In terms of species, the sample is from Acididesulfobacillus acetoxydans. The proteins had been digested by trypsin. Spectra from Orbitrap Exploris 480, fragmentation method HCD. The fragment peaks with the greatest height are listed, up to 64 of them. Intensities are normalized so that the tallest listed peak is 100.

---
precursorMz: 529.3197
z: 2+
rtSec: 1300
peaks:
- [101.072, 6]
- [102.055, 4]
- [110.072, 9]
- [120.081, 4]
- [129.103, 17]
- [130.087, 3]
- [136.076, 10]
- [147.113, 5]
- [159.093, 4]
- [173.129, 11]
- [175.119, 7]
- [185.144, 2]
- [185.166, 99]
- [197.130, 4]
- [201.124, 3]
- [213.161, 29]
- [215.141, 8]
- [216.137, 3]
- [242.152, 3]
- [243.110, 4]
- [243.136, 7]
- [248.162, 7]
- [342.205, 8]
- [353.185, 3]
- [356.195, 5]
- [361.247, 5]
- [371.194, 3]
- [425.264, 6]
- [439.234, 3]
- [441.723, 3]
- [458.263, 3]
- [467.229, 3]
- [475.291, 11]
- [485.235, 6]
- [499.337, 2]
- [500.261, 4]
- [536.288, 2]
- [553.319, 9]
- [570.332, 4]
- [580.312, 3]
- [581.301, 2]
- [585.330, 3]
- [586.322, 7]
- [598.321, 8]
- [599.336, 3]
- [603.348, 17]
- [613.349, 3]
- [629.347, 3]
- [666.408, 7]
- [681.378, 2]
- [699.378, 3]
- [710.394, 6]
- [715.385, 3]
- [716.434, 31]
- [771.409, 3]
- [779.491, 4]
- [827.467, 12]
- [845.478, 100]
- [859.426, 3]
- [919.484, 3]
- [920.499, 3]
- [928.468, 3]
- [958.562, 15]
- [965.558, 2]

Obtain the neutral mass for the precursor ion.
By the relation M = (m/z − 1.00728) × 2, M is 1056.625 Da.

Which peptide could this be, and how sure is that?
VIEIQNLTK 99%

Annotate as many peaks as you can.
ion	m/z
Imm-Q	101.072
Imm-E	102.055
y(1)-H2O	129.103
y(1)-NH3	130.087
y(1)	147.113
a(2)	185.166
internal-LT-H2O	197.130
b(2)	213.161
internal-LT	215.141
internal-IQ	242.152
internal-QN	243.110
internal-IE	243.136
y(2)	248.162
b(3)	342.205
internal-EIQ-H2O	353.185
internal-IQN	356.195
y(3)	361.247
internal-EIQ	371.194
y(4)-NH3	458.263
y(4)	475.291
internal-EIQN	485.235
y(5)-NH3	586.322
y(5)	603.348
y(6)	716.434
y(7)-H2O	827.467
y(7)	845.478
y(8)	958.562
Looks chimeric with: LSKYQDALLQHIR, 3+, precursor 528.97. Ions: y(1) 175.119, b(2) 201.124, y(3) 425.264, y(5) 666.408, y(6) 779.491, y(8) 965.558